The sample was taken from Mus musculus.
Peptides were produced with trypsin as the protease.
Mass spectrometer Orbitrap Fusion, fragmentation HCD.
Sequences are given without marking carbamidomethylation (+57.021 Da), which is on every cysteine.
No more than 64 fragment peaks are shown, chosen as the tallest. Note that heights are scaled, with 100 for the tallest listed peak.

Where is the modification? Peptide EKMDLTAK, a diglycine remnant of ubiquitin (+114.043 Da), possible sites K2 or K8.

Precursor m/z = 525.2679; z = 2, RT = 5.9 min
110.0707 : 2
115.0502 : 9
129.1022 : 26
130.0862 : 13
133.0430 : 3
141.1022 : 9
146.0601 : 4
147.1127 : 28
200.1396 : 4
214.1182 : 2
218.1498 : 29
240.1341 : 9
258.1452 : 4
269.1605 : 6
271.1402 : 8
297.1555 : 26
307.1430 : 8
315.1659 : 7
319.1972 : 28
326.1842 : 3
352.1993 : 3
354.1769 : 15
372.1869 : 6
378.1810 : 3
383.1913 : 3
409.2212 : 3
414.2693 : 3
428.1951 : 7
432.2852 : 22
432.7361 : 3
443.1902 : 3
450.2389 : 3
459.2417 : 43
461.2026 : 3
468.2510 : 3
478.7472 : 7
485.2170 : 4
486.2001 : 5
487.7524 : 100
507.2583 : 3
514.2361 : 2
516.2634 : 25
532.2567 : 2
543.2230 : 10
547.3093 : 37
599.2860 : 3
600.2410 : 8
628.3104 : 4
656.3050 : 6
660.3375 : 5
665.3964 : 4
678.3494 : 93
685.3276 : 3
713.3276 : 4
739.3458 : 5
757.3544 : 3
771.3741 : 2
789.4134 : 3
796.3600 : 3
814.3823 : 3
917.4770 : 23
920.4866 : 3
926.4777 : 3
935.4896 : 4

The observation of y2 at 218.1498, y5 at 547.3093 and y6 at 678.3494 is consistent with K2 and inconsistent with K8. K2 bears the modification, and the peptide is EK[GG]MDLTAK.

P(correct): 99%
Fragment annotation: 129.1022 = y1-H2O | 130.0862 = y1-NH3 | 147.1127 = y1 | 200.1396 = y2-H2O | 218.1498 = y2 | 319.1972 = y3 | 354.1769 = b2-H2O | 372.1869 = b2 | 414.2693 = y4-H2O | 432.2852 = y4 | 461.2026 = int MDLT | 485.2170 = b3-H2O | 486.2001 = b3-NH3 | 516.2634 = precursor-H2O++ | 547.3093 = y5 | 600.2410 = b4-H2O | 660.3375 = y6-H2O | 678.3494 = y6 | 713.3276 = b5-H2O | 814.3823 = b6-H2O | 920.4866 = y7